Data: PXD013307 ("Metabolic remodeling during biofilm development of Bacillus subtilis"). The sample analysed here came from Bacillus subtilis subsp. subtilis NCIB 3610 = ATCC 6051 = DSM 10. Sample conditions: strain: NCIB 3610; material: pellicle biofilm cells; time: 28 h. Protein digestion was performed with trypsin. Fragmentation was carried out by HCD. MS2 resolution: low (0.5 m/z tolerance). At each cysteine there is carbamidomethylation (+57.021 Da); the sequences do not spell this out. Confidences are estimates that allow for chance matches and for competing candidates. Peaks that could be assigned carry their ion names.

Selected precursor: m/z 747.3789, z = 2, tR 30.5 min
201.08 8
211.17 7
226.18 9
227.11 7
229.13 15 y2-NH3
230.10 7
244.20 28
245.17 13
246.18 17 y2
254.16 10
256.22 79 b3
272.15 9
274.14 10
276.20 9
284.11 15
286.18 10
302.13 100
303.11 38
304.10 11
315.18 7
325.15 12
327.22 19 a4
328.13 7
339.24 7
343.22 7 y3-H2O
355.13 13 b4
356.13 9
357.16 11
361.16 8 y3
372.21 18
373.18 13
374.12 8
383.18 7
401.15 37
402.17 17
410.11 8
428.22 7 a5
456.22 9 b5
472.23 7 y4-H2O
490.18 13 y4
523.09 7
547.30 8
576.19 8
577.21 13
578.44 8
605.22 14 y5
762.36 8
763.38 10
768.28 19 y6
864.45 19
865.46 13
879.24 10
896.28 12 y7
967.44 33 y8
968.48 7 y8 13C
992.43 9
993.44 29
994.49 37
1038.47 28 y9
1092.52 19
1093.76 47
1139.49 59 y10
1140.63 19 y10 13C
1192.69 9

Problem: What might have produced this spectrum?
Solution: IAAVTAAQYDEDVK, 0.99

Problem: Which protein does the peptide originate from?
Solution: Pyrrolidone-carboxylate peptidase (pcp, P28618), residues 195 to 208.

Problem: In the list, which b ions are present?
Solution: b3, b4 and b5.